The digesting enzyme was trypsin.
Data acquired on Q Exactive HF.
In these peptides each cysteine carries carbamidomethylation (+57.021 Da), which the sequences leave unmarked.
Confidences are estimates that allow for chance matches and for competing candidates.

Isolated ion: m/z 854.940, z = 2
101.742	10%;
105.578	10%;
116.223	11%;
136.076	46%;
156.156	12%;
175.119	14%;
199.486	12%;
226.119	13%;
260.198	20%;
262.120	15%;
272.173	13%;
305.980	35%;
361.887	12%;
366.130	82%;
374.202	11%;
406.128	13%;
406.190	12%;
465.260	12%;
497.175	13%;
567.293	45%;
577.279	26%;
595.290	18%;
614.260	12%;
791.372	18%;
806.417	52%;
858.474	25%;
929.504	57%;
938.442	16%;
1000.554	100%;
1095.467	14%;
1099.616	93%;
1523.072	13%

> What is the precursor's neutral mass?
First m/z − 1.00728, then × 2: 1707.865 Da.

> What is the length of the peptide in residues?
15 residues.

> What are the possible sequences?
YSDMIVAAIQAEKNR (0.99)

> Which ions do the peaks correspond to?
{"175.12": "y1 +R", "858.47": "y7", "929.50": "y8 +A", "465.26": "y8²⁺", "1000.55": "y9 +A", "1099.62": "y10 +V", "366.13": "b3 +YSD", "497.18": "b4 +M", "136.08": "Y immonium"}

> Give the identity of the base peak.
m/z 1000.554 is y9: the last 9 residues (AAIQAEKNR), charge 1+.

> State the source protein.
Histone H1.0 (H1-0, P07305), residues 28 to 42.